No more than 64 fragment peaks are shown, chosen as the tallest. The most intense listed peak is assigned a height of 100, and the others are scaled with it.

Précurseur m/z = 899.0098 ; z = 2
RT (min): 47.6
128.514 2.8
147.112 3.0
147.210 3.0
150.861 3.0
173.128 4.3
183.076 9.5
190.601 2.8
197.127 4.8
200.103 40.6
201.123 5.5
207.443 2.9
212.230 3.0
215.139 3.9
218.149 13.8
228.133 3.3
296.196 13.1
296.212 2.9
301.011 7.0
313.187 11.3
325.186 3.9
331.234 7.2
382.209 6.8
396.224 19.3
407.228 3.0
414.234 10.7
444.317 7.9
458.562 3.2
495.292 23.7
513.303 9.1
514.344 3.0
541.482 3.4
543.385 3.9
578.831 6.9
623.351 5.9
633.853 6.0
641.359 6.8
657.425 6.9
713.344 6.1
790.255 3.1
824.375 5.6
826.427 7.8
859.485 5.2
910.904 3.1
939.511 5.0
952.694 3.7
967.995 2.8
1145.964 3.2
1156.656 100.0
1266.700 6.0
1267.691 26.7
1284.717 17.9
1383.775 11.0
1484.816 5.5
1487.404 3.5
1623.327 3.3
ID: AQLTVQPK[+72.0211]SDNVLIAK
Est. probability: 90%
Chemical formula: C79H137N21O26; Calculated monoisotopic mass: 1796.0044 Da; Error: +0.4 ppm; From protein: Vitellogenin-like (LOC127752334, A0A9C6XW84); Observed mass: 1796.005 Da; Stretches of unproven order: A1-Q2, P7-K8, S9-D10
Assignments: 147.112 -> y1 +K; 218.149 -> y2 +A; 331.234 -> y3 +I; 444.317 -> y4 +L; 543.385 -> y5 +V; 657.425 -> y6 +N; 859.485 -> y8 +SD; 1156.656 -> y10 +PK[+72.0211]; 578.831 -> y10++; 1284.717 -> y11 +Q; 1383.775 -> y12 +V; 1484.816 -> y13 +T; 200.103 -> b2 +AQ; 313.187 -> b3 +L; 414.234 -> b4 +T; 513.303 -> b5 +V; 641.359 -> b6 +Q; 201.123 -> y2-NH3; 1266.700 -> y11-H2O; 1267.691 -> y11-NH3; 633.853 -> y11-H2O++; 183.076 -> b2-NH3; 396.224 -> b4-H2O; 495.292 -> b5-H2O; 623.351 -> b6-H2O; 197.127 -> internal LT-H2O; 215.139 -> internal LT; 228.133 -> internal VQ; 325.186 -> internal VQP; 713.344 -> internal PK[+72.0211]SDNV

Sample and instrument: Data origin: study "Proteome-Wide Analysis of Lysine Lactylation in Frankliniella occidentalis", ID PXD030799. The origin of the sample is Frankliniella sp. BIOUG14947-G11. Sample details: material: whole insect; extract: anti-lactyllysine immunoaffinity enrichment. Proteolysis: trypsin. Acquisition details: instrument Q Exactive HF, fragmentation HCD.